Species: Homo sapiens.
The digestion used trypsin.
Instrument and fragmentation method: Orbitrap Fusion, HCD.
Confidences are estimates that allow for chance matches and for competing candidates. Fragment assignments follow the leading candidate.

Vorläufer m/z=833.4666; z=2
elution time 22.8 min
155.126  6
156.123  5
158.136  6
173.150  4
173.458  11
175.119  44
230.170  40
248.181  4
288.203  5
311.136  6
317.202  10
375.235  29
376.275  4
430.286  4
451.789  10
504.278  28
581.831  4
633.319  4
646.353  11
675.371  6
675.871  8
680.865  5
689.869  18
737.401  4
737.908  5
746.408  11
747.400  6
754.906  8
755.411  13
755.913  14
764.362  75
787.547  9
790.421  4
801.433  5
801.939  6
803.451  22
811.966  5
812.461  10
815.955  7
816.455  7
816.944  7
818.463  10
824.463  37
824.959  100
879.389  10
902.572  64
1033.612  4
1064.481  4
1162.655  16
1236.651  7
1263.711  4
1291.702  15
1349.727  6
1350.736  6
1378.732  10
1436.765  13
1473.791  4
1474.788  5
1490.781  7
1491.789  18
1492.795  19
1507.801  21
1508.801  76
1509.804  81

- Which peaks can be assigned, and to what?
  175.119 is y_1, 230.170 is whole tag, 288.203 is y_2, 317.202 is b_1, 375.235 is y_3, 430.286 is b_2, 504.278 is y_4, 581.831 is b_6²⁺, 633.319 is y_5, 646.353 is b_7²⁺, 675.371 is y_9²⁺, 675.871 is y_9²⁺ M+1, 680.865 is b_8-H2O²⁺, 689.869 is b_8²⁺, 737.401 is b_9-H2O²⁺, 737.908 is b_9-H2O²⁺ M+1, 746.408 is b_9²⁺, 764.362 is y_6, 787.547 is b_3, 824.463 is precursor-H2O²⁺, 824.959 is precursor-NH3²⁺, 879.389 is y_7, 902.572 is b_4, 1033.612 is b_5, 1162.655 is b_6, 1236.651 is y_8, 1263.711 is a_7, 1291.702 is b_7, 1349.727 is y_9, 1350.736 is a_8, 1378.732 is b_8, 1473.791 is b_9-H2O, 1474.788 is b_9-NH3

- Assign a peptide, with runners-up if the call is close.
  #1 (+229.16)-SLK(+229.16)DMEESIR (prob. 99%)

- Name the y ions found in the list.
  y1, y2, y3, y4, y5, y6, y7, y8 and y9.

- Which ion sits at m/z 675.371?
  The peak at m/z 675.371 is y_9²⁺: the last 9 residues (LKDMEESIR), charge 2+.

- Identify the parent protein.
  Glucosidase 2 subunit beta (PRKCSH, P14314), residues 383 to 392.

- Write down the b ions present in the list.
  b1, b2, b3, b4, b5, b6, b7, b8 and b9.